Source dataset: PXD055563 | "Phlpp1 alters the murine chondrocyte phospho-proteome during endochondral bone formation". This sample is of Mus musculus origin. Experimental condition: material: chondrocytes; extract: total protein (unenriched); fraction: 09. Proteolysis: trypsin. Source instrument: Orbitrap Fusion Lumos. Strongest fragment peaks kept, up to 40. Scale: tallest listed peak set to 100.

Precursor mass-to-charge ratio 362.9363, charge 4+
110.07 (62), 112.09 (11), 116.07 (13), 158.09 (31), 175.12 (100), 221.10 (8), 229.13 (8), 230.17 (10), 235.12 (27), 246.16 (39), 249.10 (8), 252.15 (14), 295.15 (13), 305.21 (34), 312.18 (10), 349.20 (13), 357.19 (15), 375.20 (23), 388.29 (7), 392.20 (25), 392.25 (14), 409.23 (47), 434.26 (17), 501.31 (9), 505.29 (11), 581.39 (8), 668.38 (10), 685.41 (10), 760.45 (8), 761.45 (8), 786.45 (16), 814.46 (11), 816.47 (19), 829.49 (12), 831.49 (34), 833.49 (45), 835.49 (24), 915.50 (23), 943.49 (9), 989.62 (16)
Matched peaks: 175.12: y1 +R | 246.16: y2 +A | 375.20: y3 +E | 392.25: b1 +[TMTpro]-S | 685.41: b3 +HR | 943.49: b5 +EE | 158.09: y1-NH3 | 229.13: y2-NH3 | 357.19: y3-H2O | 668.38: b3-NH3 | 501.31: a2 | 915.50: a5 | 110.07: imm H | 112.09: imm R-NH3 | 305.21: whole tag
Rank 1: [TMTpro]-SHREEMEAR
Probability: 0.99
Mods: a TMTpro tag on the N-terminus
Formula: C52[13C]7H98N18[15N]2O20S
Calculated monoisotopic mass: 1447.7163 Da
Mass error: -0.1 ppm
Share of listed intensity explained: 48%
Protein match: Core-binding factor subunit beta (Cbfb, Q08024)